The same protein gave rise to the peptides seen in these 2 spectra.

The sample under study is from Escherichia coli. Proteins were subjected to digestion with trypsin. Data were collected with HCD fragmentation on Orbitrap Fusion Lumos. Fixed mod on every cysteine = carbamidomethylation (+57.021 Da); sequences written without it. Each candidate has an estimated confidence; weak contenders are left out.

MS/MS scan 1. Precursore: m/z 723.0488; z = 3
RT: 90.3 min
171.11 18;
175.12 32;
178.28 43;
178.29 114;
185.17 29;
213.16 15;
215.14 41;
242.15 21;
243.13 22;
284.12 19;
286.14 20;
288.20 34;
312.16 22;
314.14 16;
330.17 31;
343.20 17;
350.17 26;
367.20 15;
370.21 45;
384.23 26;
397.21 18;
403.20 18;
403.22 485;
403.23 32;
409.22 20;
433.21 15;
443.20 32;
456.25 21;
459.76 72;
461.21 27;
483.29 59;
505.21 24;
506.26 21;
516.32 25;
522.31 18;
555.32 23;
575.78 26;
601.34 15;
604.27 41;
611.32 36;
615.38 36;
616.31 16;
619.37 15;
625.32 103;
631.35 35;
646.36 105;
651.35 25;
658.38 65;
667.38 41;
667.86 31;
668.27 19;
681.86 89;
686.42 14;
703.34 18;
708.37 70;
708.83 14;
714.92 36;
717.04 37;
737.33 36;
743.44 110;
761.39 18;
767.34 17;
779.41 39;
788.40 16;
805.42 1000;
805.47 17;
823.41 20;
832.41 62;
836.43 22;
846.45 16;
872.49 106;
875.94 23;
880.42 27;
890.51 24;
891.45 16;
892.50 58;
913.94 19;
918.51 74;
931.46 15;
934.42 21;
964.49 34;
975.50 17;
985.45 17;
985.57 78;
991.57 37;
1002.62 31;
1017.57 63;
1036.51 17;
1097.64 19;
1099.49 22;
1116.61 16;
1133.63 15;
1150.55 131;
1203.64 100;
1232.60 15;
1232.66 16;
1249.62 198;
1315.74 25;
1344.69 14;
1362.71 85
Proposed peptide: VAAQLYW[Trp->Kynurenin]QGEVIPGEISFR
Estimated confidence: probable
Assignments: y7 (805.42), y7++ (403.22), b11 (1249.62), b10 (1150.55), b6 (646.36), y11 (1203.64), b12 (1362.71), y8 (918.51), y8++ (459.76), y6 (708.37), y9 (1017.57), b5 (483.29), b4 (370.21), int(EI-CO) (215.14), p-H2O+++ (717.04), b8 (964.49), y1 (175.12), int(EIS) (330.17), int(VI-CO) (185.17), int(AAQL) (384.23), y5 (651.35), int(W[Trp->Kynurenin]QGE) (505.21), b7 (836.43), int(EI) (243.13), int(EIS-H2O) (312.16), b3 (242.15), int(GEV) (286.14), y3 (409.22), int(PGE) (284.12), b2 (171.11), y4 (522.31), y13++ (761.39), int(IPGE) (397.21), y7-NH3 (788.40), int(VI) (213.16), b11-NH3 (1232.60), b12-H2O (1344.69)

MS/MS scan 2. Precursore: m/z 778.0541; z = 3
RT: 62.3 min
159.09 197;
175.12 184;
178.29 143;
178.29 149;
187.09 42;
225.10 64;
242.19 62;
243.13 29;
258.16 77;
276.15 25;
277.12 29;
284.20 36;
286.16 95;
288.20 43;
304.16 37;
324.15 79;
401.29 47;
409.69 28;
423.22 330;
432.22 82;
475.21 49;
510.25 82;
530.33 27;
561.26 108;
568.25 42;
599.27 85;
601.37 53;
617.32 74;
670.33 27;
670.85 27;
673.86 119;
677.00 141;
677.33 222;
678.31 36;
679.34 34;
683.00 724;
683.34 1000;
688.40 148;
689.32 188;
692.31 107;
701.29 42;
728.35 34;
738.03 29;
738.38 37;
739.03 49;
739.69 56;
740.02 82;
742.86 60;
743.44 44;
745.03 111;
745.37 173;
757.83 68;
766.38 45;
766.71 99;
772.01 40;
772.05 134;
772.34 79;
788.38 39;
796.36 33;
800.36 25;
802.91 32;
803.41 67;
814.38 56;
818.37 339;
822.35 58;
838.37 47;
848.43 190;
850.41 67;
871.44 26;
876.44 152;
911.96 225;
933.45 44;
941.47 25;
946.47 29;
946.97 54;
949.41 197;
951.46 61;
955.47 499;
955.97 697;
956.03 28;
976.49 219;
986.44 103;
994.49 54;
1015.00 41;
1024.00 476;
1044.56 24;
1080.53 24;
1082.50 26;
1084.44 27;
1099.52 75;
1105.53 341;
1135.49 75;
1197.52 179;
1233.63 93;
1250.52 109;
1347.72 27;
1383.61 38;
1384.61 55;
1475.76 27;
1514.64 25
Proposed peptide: VWHSAFEELKEQCSAELLR
Estimated confidence: confident
Assignments: y17+++ isotope (683.34), y17+++ (683.00), y16++ isotope (955.97), y16++ (955.47), y17++ (1024.00), y9 (1105.53), b3 (423.22), y15++ (911.96), y8 (976.49), imm. W (159.09), y7 (848.43), y1 (175.12), y18+++ isotope (745.37), y14++ (876.44), y6 (688.40), p-H2O+++ (772.05), y11++ (673.86), y18+++ (745.03), b8 (986.44), b2 (286.16), y10 (1233.63), b4 (510.25), a2 (258.16), b9 (1099.52), y10++ (617.32), b12++ (742.86), y16-NH3++ (946.97), y5 (601.37), y3 (401.29), y2 (288.20), y17-H2O++ (1015.00), y12++ (738.38), b6 (728.35), y13++ (802.91), y16-H2O++ (946.47), y12 (1475.76), y4 (530.33)

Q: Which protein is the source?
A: Iron-sulfur cluster carrier protein (mrp, P0AF08).

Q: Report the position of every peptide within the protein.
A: VWHSAFEELKEQCSAELLR (58-76), VAAQLYWQGEVIPGEISFR (349-367).

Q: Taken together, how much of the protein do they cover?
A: 10%, that is 38 of 369 residues.